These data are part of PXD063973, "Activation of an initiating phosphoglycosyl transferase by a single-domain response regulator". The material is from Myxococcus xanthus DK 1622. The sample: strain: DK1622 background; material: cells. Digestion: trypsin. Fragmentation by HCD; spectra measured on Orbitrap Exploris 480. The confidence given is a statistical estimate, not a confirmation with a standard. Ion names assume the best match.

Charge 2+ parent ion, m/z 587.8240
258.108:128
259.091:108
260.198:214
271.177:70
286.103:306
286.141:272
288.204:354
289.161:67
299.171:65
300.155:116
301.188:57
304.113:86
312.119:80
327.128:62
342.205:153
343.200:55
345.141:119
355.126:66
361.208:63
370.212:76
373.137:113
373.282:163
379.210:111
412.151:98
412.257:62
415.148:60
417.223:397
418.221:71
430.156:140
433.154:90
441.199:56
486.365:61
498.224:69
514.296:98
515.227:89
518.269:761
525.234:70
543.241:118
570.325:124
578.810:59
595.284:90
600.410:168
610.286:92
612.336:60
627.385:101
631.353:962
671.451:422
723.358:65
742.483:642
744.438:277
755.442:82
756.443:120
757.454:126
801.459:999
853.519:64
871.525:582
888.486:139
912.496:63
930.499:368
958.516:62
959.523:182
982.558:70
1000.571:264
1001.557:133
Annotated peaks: 260.198 y2, 373.282 y3, 486.365 y4, 600.410 y5, 671.451 y6, 742.483 y7, 871.525 y8, 1000.571 y9, 304.113 b3, 433.154 b4, 853.519 y8-H2O, 982.558 y9-H2O, 286.103 b3-H2O, 415.148 b4-H2O, 578.810 precursor-H2O²⁺, 299.171 int(ANI), 370.212 int(AANI), 412.257 int(ANIL)
Candidate: SSEEAANILIK (0.90)
Calculated mass: 1173.6241 Da
Error: +7.9 ppm
Share of listed intensity explained: 30%
Backbone bonds with an ion: 8 of 10
Taxon: Myxococcus xanthus
Measured neutral mass: 1173.633 Da
Residues the ladder does not order: I10-K11